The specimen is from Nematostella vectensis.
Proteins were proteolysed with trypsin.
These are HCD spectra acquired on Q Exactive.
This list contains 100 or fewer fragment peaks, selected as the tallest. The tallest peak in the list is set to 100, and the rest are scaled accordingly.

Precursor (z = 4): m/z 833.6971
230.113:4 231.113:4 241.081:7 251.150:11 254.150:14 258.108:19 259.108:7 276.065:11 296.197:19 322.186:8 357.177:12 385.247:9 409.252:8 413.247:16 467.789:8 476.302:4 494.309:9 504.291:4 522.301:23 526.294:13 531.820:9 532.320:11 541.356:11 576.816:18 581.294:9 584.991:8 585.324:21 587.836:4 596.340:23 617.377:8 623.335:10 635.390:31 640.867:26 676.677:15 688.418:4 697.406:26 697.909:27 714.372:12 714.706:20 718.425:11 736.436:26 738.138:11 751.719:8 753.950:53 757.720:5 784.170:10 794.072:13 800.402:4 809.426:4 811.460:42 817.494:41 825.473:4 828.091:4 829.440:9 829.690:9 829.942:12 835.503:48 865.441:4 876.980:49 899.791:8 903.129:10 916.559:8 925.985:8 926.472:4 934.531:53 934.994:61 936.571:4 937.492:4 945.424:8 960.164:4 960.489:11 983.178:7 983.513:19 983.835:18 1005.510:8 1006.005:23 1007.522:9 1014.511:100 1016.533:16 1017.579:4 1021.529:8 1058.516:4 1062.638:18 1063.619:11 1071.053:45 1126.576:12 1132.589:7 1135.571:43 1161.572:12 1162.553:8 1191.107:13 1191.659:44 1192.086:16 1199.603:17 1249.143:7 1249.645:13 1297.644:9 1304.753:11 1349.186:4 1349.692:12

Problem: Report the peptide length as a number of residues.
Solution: 28 residues long.

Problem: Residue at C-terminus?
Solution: Arginine, symbol R.

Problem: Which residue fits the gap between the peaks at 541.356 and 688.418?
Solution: Observed 147.062, residue mass 147.068, matched to phenylalanine (F).

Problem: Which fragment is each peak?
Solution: 541.36 is y4, 688.42 is y5 +F, 825.47 is y6 +H, 413.25 is y6^2+, 526.29 is y8^2+ +PE, 576.82 is y9^2+ +T, 640.87 is y10^2+ +K, 697.41 is y11^2+ +L, 753.95 is y12^2+ +L, 811.46 is y13^2+ +D, 876.98 is y14^2+ +M, 584.99 is y14^3+, 623.34 is y15^3+ +D, 1014.51 is y16^2+ +C[+57.0215], 676.68 is y16^3+, 1071.05 is y17^2+ +L, 714.37 is y17^3+, 1135.57 is y18^2+ +E, 1199.60 is y19^2+ +Q, 1249.14 is y20^2+ +V, 1349.19 is y22^2+ +TV, 899.79 is y22^3+, 937.49 is y23^3+ +L, 983.18 is y24^3+ +H, 385.25 is b4, 522.30 is b5 +H, 635.39 is b6 +L, 736.44 is b7 +T, 835.50 is b8 +V, 467.79 is b9^2+ +V, 1062.64 is b10 +Q, 531.82 is b10^2+, 1191.66 is b11 +E, 596.34 is b11^2+, 1304.75 is b12 +L, 925.99 is y15-NH3^2+, 1005.51 is y16-H2O^2+, 1006.01 is y16-NH3^2+, 1126.58 is y18-H2O^2+, 1191.11 is y19-NH3^2+, 296.20 is b3-H2O, 504.29 is b5-H2O, 617.38 is b6-H2O, 718.43 is b7-H2O, 817.49 is b8-H2O, 409.25 is b8-H2O^2+, 916.56 is b9-H2O, 587.84 is b11-NH3^2+, 1132.59 is b20-NH3^2+, 494.31 is a5, 829.44 is precursor-NH3^4+, 230.11 is QE-CO internal, 251.15 is HL internal, 258.11 is QE internal, 276.07 is C[+57.0215]D internal, 322.19 is LAH internal, 357.18 is VQE internal, 532.32 is b10^2+ isotope, 697.91 is y11^2+ isotope, 714.71 is y17^3+ isotope, 829.69 is precursor-NH3^4+ isotope, 829.94 is precursor-NH3^4+ 2nd isotope, 983.51 is y24^3+ isotope, 1249.65 is y20^2+ isotope, 1349.69 is y22^2+ isotope

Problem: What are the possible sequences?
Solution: VTLAHLTVVQELC[+57.0215]DMDLLKTPEHFPIRR
Confidence in the match: 0.99